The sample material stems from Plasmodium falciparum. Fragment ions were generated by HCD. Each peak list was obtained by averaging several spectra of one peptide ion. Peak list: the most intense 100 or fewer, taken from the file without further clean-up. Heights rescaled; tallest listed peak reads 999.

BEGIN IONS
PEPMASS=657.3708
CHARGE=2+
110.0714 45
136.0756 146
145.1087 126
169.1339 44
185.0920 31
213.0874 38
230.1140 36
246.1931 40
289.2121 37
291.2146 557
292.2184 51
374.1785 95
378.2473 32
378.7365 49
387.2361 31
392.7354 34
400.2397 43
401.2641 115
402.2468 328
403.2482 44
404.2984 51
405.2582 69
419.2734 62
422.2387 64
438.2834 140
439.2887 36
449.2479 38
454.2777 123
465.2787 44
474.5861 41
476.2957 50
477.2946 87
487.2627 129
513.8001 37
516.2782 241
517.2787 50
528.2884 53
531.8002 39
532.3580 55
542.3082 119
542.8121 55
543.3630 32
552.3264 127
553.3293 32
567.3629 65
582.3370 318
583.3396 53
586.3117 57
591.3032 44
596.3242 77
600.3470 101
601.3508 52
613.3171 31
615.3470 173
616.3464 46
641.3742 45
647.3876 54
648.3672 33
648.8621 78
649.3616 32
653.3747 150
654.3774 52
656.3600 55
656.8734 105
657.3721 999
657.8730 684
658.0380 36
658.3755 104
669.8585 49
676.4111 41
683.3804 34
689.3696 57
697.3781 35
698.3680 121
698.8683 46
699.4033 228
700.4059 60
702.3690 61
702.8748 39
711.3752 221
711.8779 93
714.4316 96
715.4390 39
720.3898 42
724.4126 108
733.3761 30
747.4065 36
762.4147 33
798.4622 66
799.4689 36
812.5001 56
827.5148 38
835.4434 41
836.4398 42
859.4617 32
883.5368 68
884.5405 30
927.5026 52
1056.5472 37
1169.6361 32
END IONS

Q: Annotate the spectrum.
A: y_1 +K[iTRAQ4plex] at 291.2146, y_2 +F at 438.2834, y_3 +N at 552.3264, y_5 +VF at 798.4622, y_6 +E at 927.5026, y_7 +E at 1056.5472, b_2 +[iTRAQ4plex]-LE at 387.2361, b_3 +E at 516.2782, b_4 +V at 615.3470, b_5 +F at 762.4147, precursor-H2O^2+ at 648.3672, precursor-NH3^2+ at 648.8621, precursor^2+ at 657.3721, whole tag at 145.1087, y_1 isotope at 292.2184, y_2 isotope at 439.2887, b_3 isotope at 517.2787, y_3 isotope at 553.3293, b_4 isotope at 616.3464, precursor-NH3^2+ isotope at 649.3616, precursor^2+ isotope at 657.8730, precursor^2+ 2nd isotope at 658.3755, y_5 isotope at 799.4689

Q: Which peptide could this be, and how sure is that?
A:
* [iTRAQ4plex]-LEEVFNFK[iTRAQ4plex] (0.99)

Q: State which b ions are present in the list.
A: b2, b3, b4 and b5.